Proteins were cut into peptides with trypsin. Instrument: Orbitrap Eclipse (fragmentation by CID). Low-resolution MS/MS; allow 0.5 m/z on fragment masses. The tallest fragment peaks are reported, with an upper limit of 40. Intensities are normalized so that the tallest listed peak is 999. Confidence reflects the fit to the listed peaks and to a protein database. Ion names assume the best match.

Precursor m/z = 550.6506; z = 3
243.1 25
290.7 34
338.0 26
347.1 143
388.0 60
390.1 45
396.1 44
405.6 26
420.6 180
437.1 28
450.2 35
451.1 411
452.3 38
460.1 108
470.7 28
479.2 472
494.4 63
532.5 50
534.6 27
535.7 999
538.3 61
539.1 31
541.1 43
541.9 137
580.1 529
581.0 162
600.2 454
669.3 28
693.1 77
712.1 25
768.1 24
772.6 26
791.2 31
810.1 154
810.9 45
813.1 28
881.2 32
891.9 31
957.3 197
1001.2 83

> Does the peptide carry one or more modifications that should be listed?
The answer is yes: a TMTpro tag on the N-terminus and a TMTpro tag on K8.

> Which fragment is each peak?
{"y1": 451.1, "y2": 580.1, "y2++": 290.7, "y3++": 347.1, "y4++": 420.6, "y6++": 534.6, "b4": 810.1, "b4++": 405.6, "b5": 957.3, "b5++": 479.2, "b6++": 535.7, "b7++": 600.2, "y1 iso1": 452.3, "y2 iso1": 581.0, "b4 iso1": 810.9}

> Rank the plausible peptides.
(tmtpro)-NYEVFLEK(tmtpro)
Confidence: very strong

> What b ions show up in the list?
b4, b5, b6 and b7.